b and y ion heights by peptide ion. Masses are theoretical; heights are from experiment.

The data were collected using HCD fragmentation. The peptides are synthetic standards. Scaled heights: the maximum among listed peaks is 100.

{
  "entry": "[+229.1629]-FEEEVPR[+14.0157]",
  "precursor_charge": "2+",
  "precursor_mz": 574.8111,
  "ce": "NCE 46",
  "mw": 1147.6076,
  "peak_mz": [189.135, 286.187, 377.239, 385.256, 506.281, 514.298, 635.324, 643.341, 764.366, 772.384, 863.435],
  "height": [75, 50, 37, 30, 66, 17, 100, 14, 98, 8, 6],
  "label": ["y1", "y2", "b1", "y3", "b2", "y4", "b3", "y5", "b4", "y6", "b5"]
}

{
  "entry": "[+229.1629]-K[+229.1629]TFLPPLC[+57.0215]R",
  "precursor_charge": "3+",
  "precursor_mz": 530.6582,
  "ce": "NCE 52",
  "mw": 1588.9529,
  "peak_mz": [175.119, 294.218, 335.150, 344.742, 418.276, 448.234, 474.818, 545.286, 587.428, 642.339, 688.476, 755.423, 835.544, 1003.539],
  "height": [60, 21, 14, 48, 100, 9, 57, 36, 14, 47, 10, 6, 5, 4],
  "label": ["y1", "b1++", "y2", "b2++", "b3++", "y3", "b4++", "y4", "b1", "y5", "b2", "y6", "b3", "y8"]
}

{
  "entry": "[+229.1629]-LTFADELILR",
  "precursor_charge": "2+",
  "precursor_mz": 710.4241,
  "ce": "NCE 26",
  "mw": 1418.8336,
  "peak_mz": [175.119, 288.203, 343.254, 401.287, 444.302, 514.371, 591.370, 643.414, 662.407, 758.441, 777.434, 829.478, 906.477, 976.546, 1019.561, 1077.594, 1132.645, 1245.729],
  "height": [48, 7, 61, 3, 18, 29, 10, 94, 7, 6, 100, 11, 41, 20, 33, 63, 34, 27],
  "label": ["y1", "y2", "b1", "y3", "b2", "y4", "b3", "y5", "b4", "y6", "b5", "y7", "b6", "y8", "b7", "y9", "b8", "b9"]
}

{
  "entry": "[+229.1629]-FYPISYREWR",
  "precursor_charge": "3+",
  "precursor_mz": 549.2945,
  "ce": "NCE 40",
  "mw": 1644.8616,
  "peak_mz": [175.119, 323.675, 361.198, 377.239, 405.206, 448.722, 490.241, 540.302, 553.791, 578.821, 635.322, 637.355, 643.343, 736.382, 750.439, 896.437, 1000.534, 1009.521, 1106.574, 1269.637],
  "height": [28, 1, 42, 48, 2, 1, 8, 100, 16, 6, 9, 3, 3, 2, 5, 3, 2, 1, 6, 1],
  "label": ["y1", "y4++", "y2", "b1", "y5++", "y6++", "y3", "b2", "y8++", "b7++", "y9++", "b3", "b8++", "b9++", "b4", "y6", "b6", "y7", "y8", "y9"]
}

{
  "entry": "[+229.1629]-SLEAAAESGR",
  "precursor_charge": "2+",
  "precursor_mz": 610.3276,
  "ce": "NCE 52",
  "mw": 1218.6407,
  "peak_mz": [175.119, 232.140, 317.202, 319.172, 430.286, 448.215, 519.252, 559.329, 590.289, 630.366, 661.326, 701.403, 772.440, 790.369, 903.453],
  "height": [58, 13, 59, 43, 29, 5, 5, 100, 6, 78, 13, 35, 5, 2, 2],
  "label": ["y1", "y2", "b1", "y3", "b2", "y4", "y5", "b3", "y6", "b4", "y7", "b5", "b6", "y8", "y9"]
}

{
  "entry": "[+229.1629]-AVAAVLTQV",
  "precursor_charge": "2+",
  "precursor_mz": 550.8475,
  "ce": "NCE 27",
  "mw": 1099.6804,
  "peak_mz": [246.145, 301.207, 347.193, 400.276, 460.277, 471.313, 542.350, 641.418, 754.502, 855.550, 983.609],
  "height": [24, 1, 18, 3, 3, 4, 42, 100, 71, 31, 1],
  "label": ["y2", "b1", "y3", "b2", "y4", "b3", "b4", "b5", "b6", "b7", "b8"]
}